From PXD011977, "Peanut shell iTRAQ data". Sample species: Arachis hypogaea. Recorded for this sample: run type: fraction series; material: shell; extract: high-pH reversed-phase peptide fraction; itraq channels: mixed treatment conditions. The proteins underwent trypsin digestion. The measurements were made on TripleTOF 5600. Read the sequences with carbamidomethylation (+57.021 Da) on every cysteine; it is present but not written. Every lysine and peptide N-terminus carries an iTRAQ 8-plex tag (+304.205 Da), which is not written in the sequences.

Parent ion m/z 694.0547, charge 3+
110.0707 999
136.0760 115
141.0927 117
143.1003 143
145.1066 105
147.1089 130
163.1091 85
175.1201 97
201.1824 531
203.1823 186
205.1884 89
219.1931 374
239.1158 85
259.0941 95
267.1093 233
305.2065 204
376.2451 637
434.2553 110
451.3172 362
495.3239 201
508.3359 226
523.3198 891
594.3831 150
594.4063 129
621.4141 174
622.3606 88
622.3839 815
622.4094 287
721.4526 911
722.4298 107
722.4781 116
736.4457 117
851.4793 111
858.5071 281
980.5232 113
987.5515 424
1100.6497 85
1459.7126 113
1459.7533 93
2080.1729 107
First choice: AFVVHELEDDLGK (0.99)
Molecular formula: C80[13C]14H150N22[15N]2O28 | Monoisotopic mass: 2079.1462 Da | Error: -1.9 ppm | Cleavages seen: 12 of 12 | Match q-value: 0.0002 | Species: Arachis hypogaea | Residues whose order the peaks leave open: none
Assignments:
110.0707 999 immonium H
136.0760 115 unassigned
141.0927 117 unassigned
143.1003 143 unassigned
145.1066 105 unassigned
147.1089 130 unassigned
163.1091 85 unassigned
175.1201 97 unassigned
201.1824 531 unassigned
203.1823 186 unassigned
205.1884 89 unassigned
219.1931 374 unassigned
239.1158 85 unassigned
259.0941 95 unassigned
267.1093 233 internal-HE
305.2065 204 unassigned
376.2451 637 b1+
434.2553 110 unassigned
451.3172 362 y1+
495.3239 201 a2+
508.3359 226 y2+
523.3198 891 b2+
594.3831 150 a3+
594.4063 129 unassigned
621.4141 174 y3+
622.3606 88 unassigned
622.3839 815 b3+
622.4094 287 unassigned
721.4526 911 b4+
722.4298 107 unassigned
722.4781 116 unassigned
736.4457 117 y4+
851.4793 111 y5+
858.5071 281 b5+
980.5232 113 y6+
987.5515 424 b6+
1100.6497 85 b7+
1459.7126 113 unassigned
1459.7533 93 b10+
2080.1729 107 unassigned